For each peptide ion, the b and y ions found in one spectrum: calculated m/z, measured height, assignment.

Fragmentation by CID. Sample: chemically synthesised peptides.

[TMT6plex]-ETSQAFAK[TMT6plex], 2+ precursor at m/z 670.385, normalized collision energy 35
(359.213 480) <b1>
(376.276 710) <y1>
(397.242 40) <y5^2>
(447.313 790) <y2>
(460.260 300) <b2>
(491.282 60) <y7^2>
(547.292 430) <b3>
(594.381 710) <y3>
(665.418 460) <y4>
(675.351 120) <b4>
(746.388 570) <b5>
(793.477 270) <y5>
(880.509 660) <y6>
(893.457 500) <b6>
(964.494 520) <b7>
(981.557 1000) <y7>

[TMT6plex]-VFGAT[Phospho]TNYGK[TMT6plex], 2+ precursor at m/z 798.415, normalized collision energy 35
(329.239 120) <b1>
(376.276 1000) <y1>
(433.297 100) <y2>
(476.307 130) <b2>
(533.328 50) <b3>
(596.361 90) <y3>
(604.366 110) <b4>
(634.300 30) <y9^2>
(710.403 150) <y4>
(785.380 20) <b5>
(811.451 550) <y5>
(992.465 30) <y6>
(1000.470 40) <b7>
(1063.502 40) <y7>
(1120.524 60) <y8>
(1163.534 40) <b8>
(1220.555 20) <b9>
(1267.592 110) <y9>

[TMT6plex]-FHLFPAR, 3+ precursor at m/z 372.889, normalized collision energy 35
(172.108 30) <y3^2>
(175.119 40) <y1>
(246.156 80) <y2>
(257.652 240) <b2^2>
(302.184 40) <y5^2>
(314.194 580) <b3^2>
(343.209 1000) <y3>
(377.239 30) <b1>
(387.729 260) <b4^2>
(436.255 10) <b5^2>
(471.774 20) <b6^2>
(490.277 410) <y4>
(514.298 710) <b2>
(603.361 80) <y5>
(627.382 190) <b3>
(774.450 20) <b4>

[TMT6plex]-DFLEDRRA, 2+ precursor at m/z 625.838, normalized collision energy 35
(246.156 50) <y2>
(345.197 400) <b1>
(402.257 500) <y3>
(453.743 330) <y7^2>
(492.266 20) <b2>
(503.264 20) <b6^2>
(517.284 80) <y4>
(581.314 1000) <b7^2>
(605.350 120) <b3>
(734.392 190) <b4>
(849.419 990) <b5>
(906.479 210) <y7>
(1005.520 40) <b6>

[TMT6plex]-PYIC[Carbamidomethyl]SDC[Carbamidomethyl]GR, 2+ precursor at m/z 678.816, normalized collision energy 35
(232.140 10) <y2>
(392.171 730) <y3>
(490.286 170) <b2>
(507.198 20) <y4>
(594.230 50) <y5>
(603.370 190) <b3>
(754.261 120) <y6>
(763.401 90) <b4>
(850.433 50) <b5>
(867.345 110) <y7>
(965.460 1000) <b6>
(1030.408 60) <y8>
(1125.491 50) <b7>
(1182.512 70) <b8>

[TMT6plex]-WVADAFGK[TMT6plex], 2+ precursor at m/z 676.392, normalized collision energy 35
(376.276 70) <y1>
(416.250 410) <b1>
(433.297 230) <y2>
(515.318 330) <b2>
(580.366 210) <y3>
(586.355 170) <b3>
(651.403 980) <y4>
(701.382 1000) <b4>
(766.430 240) <y5>
(772.419 180) <b5>
(837.467 480) <y6>
(919.488 130) <b6>
(936.535 430) <y7>
(976.509 40) <b7>

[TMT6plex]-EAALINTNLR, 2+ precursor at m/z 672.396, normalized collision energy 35
(288.203 40) <y2>
(359.213 480) <b1>
(402.246 130) <y3>
(430.250 360) <b2>
(501.287 590) <b3>
(503.294 110) <y4>
(614.371 990) <b4>
(617.337 300) <y5>
(727.455 760) <b5>
(730.421 410) <y6>
(841.498 330) <b6>
(843.505 480) <y7>
(914.542 550) <y8>
(942.546 120) <b7>
(985.579 1000) <y9>
(1056.589 280) <b8>
(1169.673 230) <b9>

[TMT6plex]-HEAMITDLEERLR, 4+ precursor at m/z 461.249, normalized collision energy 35
(175.119 40) <y1>
(184.118 40) <b1^2>
(222.656 30) <y3^2>
(234.801 30) <y5^3>
(248.639 250) <b2^2>
(284.158 490) <b3^2>
(287.177 270) <y4^2>
(288.203 20) <y2>
(344.521 20) <y8^3>
(349.678 210) <b4^2>
(351.698 10) <y5^2>
(367.229 260) <b1>
(382.216 60) <y9^3>
(406.220 100) <b5^2>
(408.240 790) <y6^2>
(425.896 90) <y10^3>
(444.304 60) <y3>
(449.575 60) <y11^3>
(465.754 50) <y7^2>
(496.272 130) <b2>
(514.258 310) <b7^2>
(516.278 870) <y8^2>
(518.931 60) <b11^3>
(556.626 30) <b12^3>
(567.309 290) <b3>
(570.800 40) <b8^2>
(573.347 1000) <y4>
(635.321 60) <b9^2>
(638.340 940) <y10^2>
(673.858 230) <y11^2>
(698.349 230) <b4>
(699.842 90) <b10^2>
(738.380 20) <y12^2>
(811.433 20) <b5>

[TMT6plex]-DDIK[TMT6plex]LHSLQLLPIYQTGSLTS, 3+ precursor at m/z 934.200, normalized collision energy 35
(345.197 10) <b1>
(460.224 20) <b2>
(522.329 10) <b5^2>
(565.283 10) <y6>
(590.858 30) <b6^2>
(634.374 20) <b7^2>
(690.916 20) <b8^2>
(693.341 20) <y7>
(754.945 70) <b9^2>
(811.488 230) <b10^2>
(856.405 60) <y8>
(868.030 1000) <b11^2>
(916.556 40) <b12^2>
(973.098 210) <b13^2>
(1054.630 110) <b14^2>
(1066.542 110) <y10>
(1118.659 190) <b15^2>
(1169.183 40) <b16^2>
(1171.188 10) <y19^2>
(1179.626 20) <y11>
(1180.709 10) <b6>
(1197.693 30) <b17^2>
(1241.209 30) <b18^2>
(1297.752 20) <b19^2>

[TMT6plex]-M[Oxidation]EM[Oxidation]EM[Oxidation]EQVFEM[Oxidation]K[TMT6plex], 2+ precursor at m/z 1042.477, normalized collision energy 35
(376.276 388) <y1>
(377.206 224) <b1>
(506.248 326) <b2>
(523.311 735) <y2>
(652.354 347) <y3>
(653.284 286) <b3>
(716.339 61) <y9^2>
(782.326 347) <b4>
(799.422 1000) <y4>
(898.491 531) <y5>
(929.362 388) <b5>
(1026.549 428) <y6>
(1058.404 265) <b6>
(1155.592 326) <y7>
(1186.463 184) <b7>
(1285.531 388) <b8>
(1302.627 428) <y8>
(1431.670 245) <y9>
(1432.600 347) <b9>
(1561.642 428) <b10>
(1578.705 245) <y10>
(1707.748 143) <y11>
(1708.678 163) <b11>

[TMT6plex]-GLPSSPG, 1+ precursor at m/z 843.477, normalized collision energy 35
(287.192 170) <b1>
(400.276 710) <b2>
(444.209 50) <y5>
(497.328 30) <b3>
(557.293 30) <y6>
(584.361 240) <b4>
(671.393 1000) <b5>
(768.445 20) <b6>

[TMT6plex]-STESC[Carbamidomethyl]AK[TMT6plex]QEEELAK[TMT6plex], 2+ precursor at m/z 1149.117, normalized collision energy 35
(376.276 200) <y1>
(418.250 40) <b2>
(447.313 190) <y2>
(547.292 640) <b3>
(560.397 370) <y3>
(634.325 40) <b4>
(689.440 370) <y4>
(716.924 90) <y8^2>
(740.379 140) <b9^2>
(752.443 180) <y9^2>
(794.355 190) <b5>
(804.901 70) <b10^2>
(818.482 620) <y5>
(832.458 360) <y10^2>
(865.392 30) <b6>
(869.422 500) <b11^2>
(875.974 1000) <y11^2>
(925.964 260) <b12^2>
(947.525 530) <y6>
(961.482 480) <b13^2>
(991.019 480) <y13^2>
(1075.583 310) <y7>
(1222.650 460) <b7>
(1350.709 490) <b8>
(1432.841 250) <y8>
(1479.751 420) <b9>
(1503.878 150) <y9>
(1608.794 550) <b10>
(1663.909 200) <y10>
(1737.837 760) <b11>
(1750.941 390) <y11>
(1850.921 650) <b12>
(1921.958 480) <b13>
(1981.031 20) <y13>

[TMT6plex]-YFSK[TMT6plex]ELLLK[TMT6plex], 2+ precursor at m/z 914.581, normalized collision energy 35
(376.276 770) <y1>
(393.234 300) <b1>
(489.360 460) <y2>
(540.302 200) <b2>
(557.321 90) <b5^2>
(601.418 170) <y6^2>
(602.444 330) <y3>
(613.863 370) <b6^2>
(627.334 70) <b3>
(644.934 220) <y7^2>
(670.405 640) <b7^2>
(715.528 560) <y4>
(718.468 570) <y8^2>
(726.947 380) <b8^2>
(844.570 480) <y5>
(984.592 180) <b4>
(1113.635 620) <b5>
(1201.828 180) <y6>
(1226.719 480) <b6>
(1288.860 300) <y7>
(1339.803 810) <b7>
(1435.929 370) <y8>
(1452.887 1000) <b8>

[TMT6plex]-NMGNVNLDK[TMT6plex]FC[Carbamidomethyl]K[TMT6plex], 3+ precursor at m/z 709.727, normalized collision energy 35
(344.213 118) <b1>
(376.276 294) <y1>
(475.254 59) <b2>
(520.820 1000) <y4^2>
(532.275 29) <b3>
(536.306 103) <y2>
(578.333 44) <y5^2>
(634.875 74) <y6^2>
(646.318 88) <b4>
(683.375 206) <y3>
(691.897 177) <y7^2>
(722.903 118) <b9^2>
(741.431 74) <y8^2>
(745.386 118) <b5>
(796.437 74) <b10^2>
(798.453 59) <y9^2>
(826.963 235) <y10^2>
(859.429 147) <b6>
(876.452 147) <b11^2>
(892.484 221) <y11^2>
(972.513 44) <b7>
(1040.633 44) <y4>
(1087.540 397) <b8>
(1155.660 29) <y5>